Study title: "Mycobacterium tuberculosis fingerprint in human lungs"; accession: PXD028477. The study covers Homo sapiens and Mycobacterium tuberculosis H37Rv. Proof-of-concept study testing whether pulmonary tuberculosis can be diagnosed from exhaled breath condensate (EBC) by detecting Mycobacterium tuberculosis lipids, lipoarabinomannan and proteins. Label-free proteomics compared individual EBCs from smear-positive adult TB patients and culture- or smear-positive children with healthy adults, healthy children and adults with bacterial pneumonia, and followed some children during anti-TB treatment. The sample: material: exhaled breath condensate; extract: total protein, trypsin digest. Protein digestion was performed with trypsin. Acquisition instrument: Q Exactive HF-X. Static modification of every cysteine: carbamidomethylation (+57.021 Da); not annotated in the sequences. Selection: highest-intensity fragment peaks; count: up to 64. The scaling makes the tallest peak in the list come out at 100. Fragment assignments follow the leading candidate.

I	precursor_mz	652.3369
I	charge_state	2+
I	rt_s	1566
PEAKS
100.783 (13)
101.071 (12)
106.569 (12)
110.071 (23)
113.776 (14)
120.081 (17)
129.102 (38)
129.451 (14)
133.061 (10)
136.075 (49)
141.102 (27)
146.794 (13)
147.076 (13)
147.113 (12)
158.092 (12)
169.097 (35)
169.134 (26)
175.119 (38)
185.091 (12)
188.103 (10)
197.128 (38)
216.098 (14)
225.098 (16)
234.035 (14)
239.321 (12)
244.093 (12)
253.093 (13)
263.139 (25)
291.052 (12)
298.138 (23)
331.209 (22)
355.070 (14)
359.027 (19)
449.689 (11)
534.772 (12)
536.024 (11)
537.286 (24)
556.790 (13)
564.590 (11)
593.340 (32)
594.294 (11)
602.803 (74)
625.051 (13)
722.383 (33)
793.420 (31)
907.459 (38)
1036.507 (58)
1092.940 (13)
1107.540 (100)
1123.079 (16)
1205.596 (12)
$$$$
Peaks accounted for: y1 175.119 | y3 331.209 | y5 593.340 | y6 722.383 | y7 793.420 | y8 907.459 | y9 1036.507 | y10 1107.540 | y11^2+ 602.803 | b2 197.128 | y1-17 158.092 | y11-17^2+ 594.294 | a2 169.134 | internal PA-28 141.102 | internal PA 169.097 | internal EN-28 216.098 | internal EN 244.093 | internal YV 263.139 | internal PAE 298.138 | Imm-Y 136.075
Peptide call: VPAENAEYVGVR
Estimated confidence: very strong
PTMs: none
Chemical formula: C57H90N16O19
Calculated monoisotopic mass: 1302.6568 Da
Intensity explained: 61%
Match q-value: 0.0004
From protein: RNA polymerase-binding transcription factor CarD (carD, P9WJG3)
Location: 48-59
Protein's organism: Mycobacterium tuberculosis
Neutral mass: 1302.659 Da
Order not shown by the fragments: Y8-V9, G10-V11